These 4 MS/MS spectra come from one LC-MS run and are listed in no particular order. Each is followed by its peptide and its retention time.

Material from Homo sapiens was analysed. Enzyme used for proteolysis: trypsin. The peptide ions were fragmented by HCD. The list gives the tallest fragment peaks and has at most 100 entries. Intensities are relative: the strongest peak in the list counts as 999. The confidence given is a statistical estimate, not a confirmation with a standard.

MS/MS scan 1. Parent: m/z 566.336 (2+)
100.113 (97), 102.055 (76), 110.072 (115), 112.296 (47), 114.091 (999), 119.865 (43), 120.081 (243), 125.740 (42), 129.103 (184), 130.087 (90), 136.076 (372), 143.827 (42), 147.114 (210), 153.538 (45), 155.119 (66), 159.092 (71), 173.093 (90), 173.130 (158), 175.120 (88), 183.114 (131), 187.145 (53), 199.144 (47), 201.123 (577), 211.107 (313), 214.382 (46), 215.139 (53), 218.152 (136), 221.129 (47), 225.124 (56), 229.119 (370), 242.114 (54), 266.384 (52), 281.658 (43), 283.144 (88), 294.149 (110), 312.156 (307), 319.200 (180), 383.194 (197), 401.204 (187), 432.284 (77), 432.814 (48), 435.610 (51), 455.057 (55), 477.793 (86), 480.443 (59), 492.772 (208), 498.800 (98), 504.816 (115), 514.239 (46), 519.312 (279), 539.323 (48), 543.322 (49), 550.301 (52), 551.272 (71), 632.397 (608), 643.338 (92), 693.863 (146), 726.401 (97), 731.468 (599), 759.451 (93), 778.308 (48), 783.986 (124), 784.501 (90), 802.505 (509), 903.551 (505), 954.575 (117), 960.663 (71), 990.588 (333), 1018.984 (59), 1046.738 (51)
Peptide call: (+42.01)-VSTAVLSITAK
ID confidence: very high, 99%
Peak annotations: 147.114 y1+; 218.152 y2+; 319.200 y3+; 432.284 y4+; 519.312 y5+; 632.397 y6+; 731.468 y7+; 802.505 y8+; 903.551 y9+; 990.588 y10+; 229.119 b2+; 401.204 b4+; 129.103 y1-H2O+; 130.087 y1-NH3+; 784.501 y8-H2O+; 211.107 b2-H2O+; 312.156 b3-H2O+; 383.194 b4-H2O+; 114.091 a1+; 201.123 a2+; 173.093 internal-TA; 187.145 internal-IT-CO; 215.139 internal-IT
Eluted at 39.5 min

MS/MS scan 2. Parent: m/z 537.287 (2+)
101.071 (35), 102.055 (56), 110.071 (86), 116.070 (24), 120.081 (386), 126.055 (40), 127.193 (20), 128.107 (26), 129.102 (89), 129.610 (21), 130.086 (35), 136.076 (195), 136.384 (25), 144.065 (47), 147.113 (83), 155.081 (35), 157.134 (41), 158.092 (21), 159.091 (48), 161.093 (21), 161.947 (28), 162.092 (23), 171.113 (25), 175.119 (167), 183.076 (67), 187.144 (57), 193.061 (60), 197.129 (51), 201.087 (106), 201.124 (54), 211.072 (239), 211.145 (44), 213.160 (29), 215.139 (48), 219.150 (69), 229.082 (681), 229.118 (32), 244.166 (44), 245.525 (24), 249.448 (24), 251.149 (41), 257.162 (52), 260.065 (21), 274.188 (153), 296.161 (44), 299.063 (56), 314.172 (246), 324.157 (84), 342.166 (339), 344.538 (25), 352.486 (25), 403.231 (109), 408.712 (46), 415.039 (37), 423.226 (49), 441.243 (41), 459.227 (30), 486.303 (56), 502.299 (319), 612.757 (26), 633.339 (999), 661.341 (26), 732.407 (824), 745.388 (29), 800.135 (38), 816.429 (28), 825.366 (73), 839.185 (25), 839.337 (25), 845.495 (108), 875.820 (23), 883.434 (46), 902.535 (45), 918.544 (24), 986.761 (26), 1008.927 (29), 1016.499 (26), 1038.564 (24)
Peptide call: (+42.01)-EGLVMVEVR
ID confidence: very high, 99%
Peak annotations: 175.119 y1+; 274.188 y2+; 403.231 y3+; 502.299 y4+; 633.339 y5+; 732.407 y6+; 845.495 y7+; 229.082 b2+; 342.166 b3+; 158.092 y1-NH3+; 257.162 y2-NH3+; 211.072 b2-H2O+; 324.157 b3-H2O+; 423.226 b4-H2O+; 144.065 a1+; 201.087 a2+; 314.172 a3+; 171.113 internal-GL; 201.124 internal-VE-CO; 213.160 internal-LV; 229.118 internal-VE; 459.227 internal-VMVE; 102.055 E immonium
Eluted at 40.5 min

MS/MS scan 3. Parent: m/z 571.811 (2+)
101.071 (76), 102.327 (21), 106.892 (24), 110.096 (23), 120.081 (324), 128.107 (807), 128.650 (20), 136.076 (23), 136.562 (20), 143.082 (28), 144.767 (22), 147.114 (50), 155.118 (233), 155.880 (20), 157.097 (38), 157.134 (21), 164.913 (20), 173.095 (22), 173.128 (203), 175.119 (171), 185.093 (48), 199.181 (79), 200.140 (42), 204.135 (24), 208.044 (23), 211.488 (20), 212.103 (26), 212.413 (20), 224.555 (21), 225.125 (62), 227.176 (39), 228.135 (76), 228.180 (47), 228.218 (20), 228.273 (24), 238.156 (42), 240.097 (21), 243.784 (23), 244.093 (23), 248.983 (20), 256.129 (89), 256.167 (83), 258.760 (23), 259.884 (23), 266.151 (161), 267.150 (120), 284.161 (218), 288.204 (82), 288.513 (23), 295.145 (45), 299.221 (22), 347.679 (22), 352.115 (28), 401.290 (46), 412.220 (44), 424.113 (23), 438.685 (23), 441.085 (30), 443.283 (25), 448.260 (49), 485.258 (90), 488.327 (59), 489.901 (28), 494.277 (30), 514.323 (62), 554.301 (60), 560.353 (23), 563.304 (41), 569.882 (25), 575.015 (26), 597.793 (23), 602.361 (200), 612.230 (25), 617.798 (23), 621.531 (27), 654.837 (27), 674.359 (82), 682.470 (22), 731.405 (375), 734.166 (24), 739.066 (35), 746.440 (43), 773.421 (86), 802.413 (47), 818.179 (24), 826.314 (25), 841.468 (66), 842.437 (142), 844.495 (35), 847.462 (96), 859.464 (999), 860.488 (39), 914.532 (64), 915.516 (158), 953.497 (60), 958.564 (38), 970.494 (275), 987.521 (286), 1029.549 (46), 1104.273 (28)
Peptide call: (+42.01)-LQQENSILR
ID confidence: very high, 99%
Peak annotations: 175.119 y1+; 288.204 y2+; 401.290 y3+; 602.361 y5+; 731.405 y6+; 859.464 y7+; 987.521 y8+; 284.161 b2+; 412.220 b3+; 842.437 y7-NH3+; 970.494 y8-NH3+; 485.258 y8-H2O++; 266.151 b2-H2O+; 128.107 a1+; 256.167 a2+; 563.304 parent-NH3++; 199.181 internal-IL-CO; 227.176 internal-IL; 244.093 internal-EN; 101.071 Q immonium
Eluted at 30.6 min

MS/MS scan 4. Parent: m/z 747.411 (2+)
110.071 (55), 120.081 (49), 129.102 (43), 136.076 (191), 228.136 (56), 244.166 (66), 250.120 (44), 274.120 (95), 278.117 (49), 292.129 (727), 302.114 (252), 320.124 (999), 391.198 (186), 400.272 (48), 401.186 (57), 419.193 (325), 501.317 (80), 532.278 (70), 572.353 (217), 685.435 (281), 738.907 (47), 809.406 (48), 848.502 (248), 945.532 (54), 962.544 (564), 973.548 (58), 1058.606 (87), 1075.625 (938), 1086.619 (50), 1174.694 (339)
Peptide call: (+42.01)-NYVLNYLATRPK
ID confidence: very high, 99%
Peak annotations: 244.166 y2+; 400.272 y3+; 501.317 y4+; 572.353 y5+; 685.435 y6+; 848.502 y7+; 962.544 y8+; 1075.625 y9+; 1174.694 y10+; 320.124 b2+; 419.193 b3+; 532.278 b4+; 129.102 y1-H2O+; 1058.606 y9-NH3+; 302.114 b2-H2O+; 401.186 b3-H2O+; 292.129 a2+; 391.198 a3+; 228.136 internal-LN; 250.120 internal-NY-CO; 278.117 internal-NY; 136.076 Y immonium
Eluted at 41.1 min